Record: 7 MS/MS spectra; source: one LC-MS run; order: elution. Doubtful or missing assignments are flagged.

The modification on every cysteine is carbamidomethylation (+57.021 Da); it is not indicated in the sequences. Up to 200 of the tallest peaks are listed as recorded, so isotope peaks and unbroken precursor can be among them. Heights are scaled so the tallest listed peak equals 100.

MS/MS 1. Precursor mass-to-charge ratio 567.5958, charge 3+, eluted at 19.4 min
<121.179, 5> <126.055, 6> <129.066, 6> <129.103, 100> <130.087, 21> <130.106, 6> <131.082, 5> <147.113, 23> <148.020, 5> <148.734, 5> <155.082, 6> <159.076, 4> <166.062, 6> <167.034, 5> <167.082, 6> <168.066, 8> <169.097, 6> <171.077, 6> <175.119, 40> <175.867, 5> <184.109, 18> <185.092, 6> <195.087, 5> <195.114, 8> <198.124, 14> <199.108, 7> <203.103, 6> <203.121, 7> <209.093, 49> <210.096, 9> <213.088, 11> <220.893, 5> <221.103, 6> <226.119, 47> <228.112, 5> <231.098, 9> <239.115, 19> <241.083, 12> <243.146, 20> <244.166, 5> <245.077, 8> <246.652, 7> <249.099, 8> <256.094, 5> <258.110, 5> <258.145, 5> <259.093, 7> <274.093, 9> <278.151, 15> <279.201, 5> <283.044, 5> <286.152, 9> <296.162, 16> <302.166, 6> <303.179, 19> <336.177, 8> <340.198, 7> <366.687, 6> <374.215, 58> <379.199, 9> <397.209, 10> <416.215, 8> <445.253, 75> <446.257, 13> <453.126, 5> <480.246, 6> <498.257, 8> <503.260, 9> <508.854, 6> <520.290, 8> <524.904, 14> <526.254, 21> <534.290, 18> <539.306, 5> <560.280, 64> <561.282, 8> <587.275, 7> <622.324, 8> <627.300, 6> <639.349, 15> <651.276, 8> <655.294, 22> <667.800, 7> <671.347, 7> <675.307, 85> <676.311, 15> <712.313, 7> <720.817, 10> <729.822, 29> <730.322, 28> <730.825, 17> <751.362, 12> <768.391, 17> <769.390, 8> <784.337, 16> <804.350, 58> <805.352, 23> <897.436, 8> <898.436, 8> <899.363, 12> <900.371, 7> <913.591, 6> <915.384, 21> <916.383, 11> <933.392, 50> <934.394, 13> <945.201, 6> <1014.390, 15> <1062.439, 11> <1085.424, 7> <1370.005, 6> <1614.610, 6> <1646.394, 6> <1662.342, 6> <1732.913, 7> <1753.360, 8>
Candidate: NKPPTTEEEDDAAQR
Reliability: 0.99
Lower-ranked matches: -
Elemental formula: C68H109N21O30
Share of listed intensity explained: 59%
Cleavages seen: 11 of 14
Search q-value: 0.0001
From protein: Tryptophan 2,3-dioxygenase (TDO2, A0A671TYR6)
Location: 16-30
Neutral mass: 1699.766 Da
Identified fragments: 175.119 (y1); 185.092 (internal-TT-H2O); 195.114 (internal-PP); 199.108 (internal-PT); 203.103 (internal-TT); 213.088 (internal-TE-H2O); 226.119 (b2-NH3); 231.098 (internal-TE); 241.083 (internal-EE-H2O); 243.146 (b2); 245.077 (internal-ED); 258.110 (internal-DAA); 259.093 (internal-EE); 278.151 (internal-PPT-H2O); 286.152 (y2-NH3); 296.162 (internal-PPT); 303.179 (y2); 340.198 (b3); 374.215 (y3); 397.209 (internal-PPTT); 445.253 (y4); 446.257 (y4 M+1); 520.290 (b5-H2O); 526.254 (internal-PPTTE); 560.280 (y5); 561.282 (y5 M+1); 622.324 (b6-NH3); 639.349 (b6); 655.294 (internal-PPTTEE); 675.307 (y6); 676.311 (y6 M+1); 720.817 (y13-H2O++); 729.822 (y13++); 730.322 (y13++ M+1); 730.825 (y13++ M+2); 751.362 (b7-NH3); 768.391 (b7); 769.390 (b7 M+1); 804.350 (y7); 805.352 (y7 M+1); 897.436 (b8); 898.436 (b8 M+1); 915.384 (y8-H2O); 916.383 (y8-H2O M+1); 933.392 (y8); 934.394 (y8 M+1); 1062.439 (y9)

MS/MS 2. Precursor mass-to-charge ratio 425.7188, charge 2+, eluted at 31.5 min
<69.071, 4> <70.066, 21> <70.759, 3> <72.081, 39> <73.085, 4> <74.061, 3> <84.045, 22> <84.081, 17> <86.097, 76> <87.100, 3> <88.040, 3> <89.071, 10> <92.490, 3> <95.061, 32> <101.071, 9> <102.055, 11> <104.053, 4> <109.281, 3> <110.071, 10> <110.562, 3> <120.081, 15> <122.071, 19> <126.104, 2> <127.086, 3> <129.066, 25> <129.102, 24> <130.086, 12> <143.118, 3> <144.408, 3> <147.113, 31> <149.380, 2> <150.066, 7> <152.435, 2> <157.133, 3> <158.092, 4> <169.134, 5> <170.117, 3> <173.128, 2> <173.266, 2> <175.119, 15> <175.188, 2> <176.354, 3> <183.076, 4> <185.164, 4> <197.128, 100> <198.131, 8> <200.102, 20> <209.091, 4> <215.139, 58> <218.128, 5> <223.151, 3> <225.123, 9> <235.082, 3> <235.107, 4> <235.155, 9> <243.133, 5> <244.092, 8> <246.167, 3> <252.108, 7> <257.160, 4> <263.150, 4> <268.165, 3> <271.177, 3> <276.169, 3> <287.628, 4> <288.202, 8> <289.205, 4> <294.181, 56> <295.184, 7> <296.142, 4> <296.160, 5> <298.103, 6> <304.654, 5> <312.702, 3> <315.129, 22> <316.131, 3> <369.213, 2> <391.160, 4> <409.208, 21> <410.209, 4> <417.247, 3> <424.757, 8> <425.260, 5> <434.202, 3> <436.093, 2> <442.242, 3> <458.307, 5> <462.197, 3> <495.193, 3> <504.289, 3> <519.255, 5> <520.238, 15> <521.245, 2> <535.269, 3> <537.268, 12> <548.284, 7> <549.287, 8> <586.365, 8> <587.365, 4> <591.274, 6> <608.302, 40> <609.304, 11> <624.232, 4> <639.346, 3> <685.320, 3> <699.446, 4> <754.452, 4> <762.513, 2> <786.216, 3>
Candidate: EIAQDFK
Reliability: 0.90
Lower-ranked matches: -
Elemental formula: C38H59N9O13
Share of listed intensity explained: 49%
Cleavages seen: 5 of 6
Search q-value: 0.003
Neutral mass: 849.423 Da
Identified fragments: 84.045 (imm(E-H2O)); 84.081 (imm(K-NH3)); 86.097 (imm(L/I)); 87.100 (imm(L/I) M+1); 88.040 (imm(D)); 101.071 (imm(Q)); 102.055 (a1); 120.081 (imm(F)); 129.102 (y1-H2O); 130.086 (y1-NH3); 147.113 (y1); 215.139 (a2); 225.123 (b2-H2O); 243.133 (b2); 276.169 (y2-H2O); 294.181 (y2); 295.184 (y2 M+1); 296.142 (y5-NH3++); 296.160 (b3-H2O); 304.654 (y5++); 315.129 (internal-AQD); 316.131 (internal-AQD M+1); 391.160 (internal-QDF); 409.208 (y3); 410.209 (y3 M+1); 462.197 (internal-AQDF); 519.255 (y4-H2O); 520.238 (y4-NH3); 521.245 (y4-NH3 M+1); 537.268 (y4); 591.274 (y5-NH3); 608.302 (y5); 609.304 (y5 M+1)

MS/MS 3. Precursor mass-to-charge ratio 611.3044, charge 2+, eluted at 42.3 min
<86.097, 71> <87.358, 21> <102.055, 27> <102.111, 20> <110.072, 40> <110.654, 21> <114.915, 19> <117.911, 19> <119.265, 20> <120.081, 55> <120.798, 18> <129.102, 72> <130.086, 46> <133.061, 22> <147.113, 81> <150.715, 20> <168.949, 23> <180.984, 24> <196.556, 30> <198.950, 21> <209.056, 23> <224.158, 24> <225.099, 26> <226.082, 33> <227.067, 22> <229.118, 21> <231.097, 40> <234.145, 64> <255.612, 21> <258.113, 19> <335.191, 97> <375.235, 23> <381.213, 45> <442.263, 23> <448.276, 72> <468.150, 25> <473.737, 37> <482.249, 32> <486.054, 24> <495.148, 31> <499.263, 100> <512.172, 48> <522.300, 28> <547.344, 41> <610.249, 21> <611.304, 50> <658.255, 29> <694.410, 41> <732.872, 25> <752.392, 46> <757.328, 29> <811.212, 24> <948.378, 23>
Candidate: no confident match
Neutral mass: 1220.594 Da

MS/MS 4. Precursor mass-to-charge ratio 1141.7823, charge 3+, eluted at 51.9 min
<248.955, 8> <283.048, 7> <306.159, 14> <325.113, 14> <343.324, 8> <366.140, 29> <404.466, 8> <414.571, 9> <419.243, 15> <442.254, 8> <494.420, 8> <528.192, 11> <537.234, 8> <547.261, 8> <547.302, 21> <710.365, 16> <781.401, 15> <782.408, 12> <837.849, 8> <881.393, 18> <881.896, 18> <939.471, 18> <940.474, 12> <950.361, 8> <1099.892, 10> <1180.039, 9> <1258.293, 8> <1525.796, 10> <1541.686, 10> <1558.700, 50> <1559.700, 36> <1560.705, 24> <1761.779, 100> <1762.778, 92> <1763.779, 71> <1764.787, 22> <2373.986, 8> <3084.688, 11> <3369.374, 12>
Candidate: no reliable match
Neutral mass: 3422.325 Da

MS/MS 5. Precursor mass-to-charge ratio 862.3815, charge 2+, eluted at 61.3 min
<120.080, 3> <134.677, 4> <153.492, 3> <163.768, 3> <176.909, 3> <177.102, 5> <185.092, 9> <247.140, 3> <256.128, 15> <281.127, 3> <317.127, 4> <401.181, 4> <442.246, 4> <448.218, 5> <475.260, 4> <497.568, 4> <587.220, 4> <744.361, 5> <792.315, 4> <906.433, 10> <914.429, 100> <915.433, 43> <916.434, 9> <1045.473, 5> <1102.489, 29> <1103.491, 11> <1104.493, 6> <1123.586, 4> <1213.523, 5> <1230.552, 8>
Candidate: GFTGMQGMP[+15.9949]GPAGASGER
Reliability: 0.85
Lower-ranked matches: -
Elemental formula: C70H110N22O25S2
Share of listed intensity explained: 76%
Cleavages seen: 6 of 17
From protein: Collagen, type I, alpha 1b (COL1A1, A0A671YFV1)
Location: 1096-1113
Neutral mass: 1722.748 Da
Identified fragments: 120.080 (imm(F)); 177.102 (a2); 317.127 (internal-GMQ); 448.218 (y4); 744.361 (y8); 792.315 (b8-H2O); 914.429 (y10); 915.433 (y10 M+1); 916.434 (y10 M+2); 1045.473 (y11); 1102.489 (y12); 1103.491 (y12 M+1); 1104.493 (y12 M+2); 1213.523 (y13-NH3); 1230.552 (y13)

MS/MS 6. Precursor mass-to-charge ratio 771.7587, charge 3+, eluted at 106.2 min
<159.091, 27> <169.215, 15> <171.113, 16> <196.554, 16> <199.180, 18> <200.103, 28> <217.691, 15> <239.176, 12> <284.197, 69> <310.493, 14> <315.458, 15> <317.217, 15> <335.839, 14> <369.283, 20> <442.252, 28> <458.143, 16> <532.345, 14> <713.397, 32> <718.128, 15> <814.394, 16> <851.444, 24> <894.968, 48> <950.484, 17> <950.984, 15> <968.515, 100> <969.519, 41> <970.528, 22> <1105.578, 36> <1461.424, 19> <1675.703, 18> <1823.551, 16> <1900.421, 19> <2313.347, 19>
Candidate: LGLIQSEASPVLHPSAPPVSWK
Reliability: 0.90
Lower-ranked matches: -
Elemental formula: C107H169N27O30
Share of listed intensity explained: 55%
Cleavages seen: 7 of 21
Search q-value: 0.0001
From protein: Alpha-aminoadipic semialdehyde synthase, mitochondrial (AASS, A0A671V437)
Location: 809-830
Neutral mass: 2312.254 Da
Identified fragments: 159.091 (imm(W)); 171.113 (b2); 284.197 (b3); 713.397 (y6); 851.444 (y16++); 894.968 (y17++); 950.484 (y18-NH3++); 950.984 (y18-NH3++ M+1); 968.515 (y9); 969.519 (y9 M+1); 970.528 (y9 M+2); 1105.578 (y10)

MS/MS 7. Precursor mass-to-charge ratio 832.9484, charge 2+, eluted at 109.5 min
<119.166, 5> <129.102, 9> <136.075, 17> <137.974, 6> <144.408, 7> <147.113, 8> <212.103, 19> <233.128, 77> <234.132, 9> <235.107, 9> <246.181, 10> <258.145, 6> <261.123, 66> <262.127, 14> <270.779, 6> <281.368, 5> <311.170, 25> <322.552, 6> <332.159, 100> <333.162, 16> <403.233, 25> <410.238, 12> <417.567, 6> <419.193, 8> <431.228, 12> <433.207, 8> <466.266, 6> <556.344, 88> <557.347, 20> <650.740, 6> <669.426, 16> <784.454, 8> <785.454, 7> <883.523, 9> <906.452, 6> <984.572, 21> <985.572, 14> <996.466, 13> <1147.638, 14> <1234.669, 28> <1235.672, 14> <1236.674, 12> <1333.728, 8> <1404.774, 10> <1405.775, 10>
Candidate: PYAVSYTVDIPNVVK
Reliability: 0.90
Lower-ranked matches: -
Elemental formula: C78H121N17O23
Share of listed intensity explained: 91%
Cleavages seen: 11 of 14
Neutral mass: 1663.882 Da
Identified fragments: 129.102 (y1-H2O); 136.075 (imm(Y)); 147.113 (y1); 212.103 (internal-PN); 233.128 (a2); 234.132 (a2 M+1); 235.107 (internal-YA); 246.181 (y2); 258.145 (internal-AVS); 261.123 (b2); 262.127 (b2 M+1); 311.170 (internal-PNV); 332.159 (b3); 333.162 (b3 M+1); 403.233 (a4); 410.238 (internal-PNVV); 431.228 (b4); 556.344 (y5); 557.347 (y5 M+1); 669.426 (y6); 784.454 (y7); 785.454 (y7 M+1); 883.523 (y8); 984.572 (y9); 985.572 (y9 M+1); 996.466 (b9); 1147.638 (y10); 1234.669 (y11); 1235.672 (y11 M+1); 1236.674 (y11 M+2); 1333.728 (y12); 1404.774 (y13); 1405.775 (y13 M+1)

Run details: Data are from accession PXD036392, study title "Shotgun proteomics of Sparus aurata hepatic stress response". This sample is of Sparus aurata origin. Experimental condition: material: liver; trial: overcrowding; time: 54 days. Protease used: trypsin. The mass spectrometer used for acquisition was Q Exactive.